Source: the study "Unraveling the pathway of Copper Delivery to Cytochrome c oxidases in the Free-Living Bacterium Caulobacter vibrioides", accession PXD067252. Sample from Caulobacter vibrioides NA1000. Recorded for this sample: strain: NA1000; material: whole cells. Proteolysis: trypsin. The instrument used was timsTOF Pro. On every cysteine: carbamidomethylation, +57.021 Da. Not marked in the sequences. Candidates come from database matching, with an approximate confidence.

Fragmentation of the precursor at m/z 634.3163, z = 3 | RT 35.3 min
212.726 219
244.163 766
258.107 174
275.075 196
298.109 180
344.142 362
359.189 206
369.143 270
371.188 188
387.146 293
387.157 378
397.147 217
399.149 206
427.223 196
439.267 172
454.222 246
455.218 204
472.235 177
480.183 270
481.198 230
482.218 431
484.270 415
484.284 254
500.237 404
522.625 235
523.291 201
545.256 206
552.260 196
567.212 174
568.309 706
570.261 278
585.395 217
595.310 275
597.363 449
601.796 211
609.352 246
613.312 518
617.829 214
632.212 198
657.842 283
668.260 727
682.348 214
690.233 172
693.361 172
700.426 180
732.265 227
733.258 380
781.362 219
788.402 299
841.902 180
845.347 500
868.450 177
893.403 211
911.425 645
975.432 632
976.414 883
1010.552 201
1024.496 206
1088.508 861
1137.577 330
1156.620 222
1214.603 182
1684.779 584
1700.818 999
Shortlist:
1. TVEDAALLLTSM[+15.9949]SGHDPK | very likely
Modifications: oxidation on M12; Elemental formula: C80H133N21O30S; Theoretical neutral mass: 1899.9248 Da; Intensity explained: 26%; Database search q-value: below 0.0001; Protein's organism: Caulobacter vibrioides; Neutral mass: 1899.927 Da; Order taken from the database: T1-V2, E3-A5, T10-H15, P17-K18
Fragment ions:
212.726 219 ?
244.163 766 y2
258.107 174 DAA internal
275.075 196 ?
298.109 180 ?
344.142 362 ?
359.189 206 y3
369.143 270 ?
371.188 188 ?
387.146 293 ?
387.157 378 ?
397.147 217 SGHD internal
399.149 206 ?
427.223 196 ?
439.267 172 ?
454.222 246 ?
455.218 204 ?
472.235 177 ?
480.183 270 ?
481.198 230 ?
482.218 431 ?
484.270 415 ?
484.284 254 ?
500.237 404 ?
522.625 235 ?
523.291 201 ?
545.256 206 ?
552.260 196 ?
567.212 174 ?
568.309 706 ?
570.261 278 ?
585.395 217 ?
595.310 275 ?
597.363 449 ?
601.796 211 ?
609.352 246 ?
613.312 518 ?
617.829 214 ?
632.212 198 ?
657.842 283 y12^2
668.260 727 ?
682.348 214 b7-H2O
690.233 172 ?
693.361 172 y13^2
700.426 180 ?
732.265 227 ?
733.258 380 ?
781.362 219 ?
788.402 299 ?
841.902 180 y16-H2O^2
845.347 500 ?
868.450 177 ?
893.403 211 ?
911.425 645 y9-CH4SO
975.432 632 y9
976.414 883 ?
1010.552 201 ?
1024.496 206 ?
1088.508 861 y10
1137.577 330 ?
1156.620 222 ?
1214.603 182 ?
1684.779 584 ?
1700.818 999 y16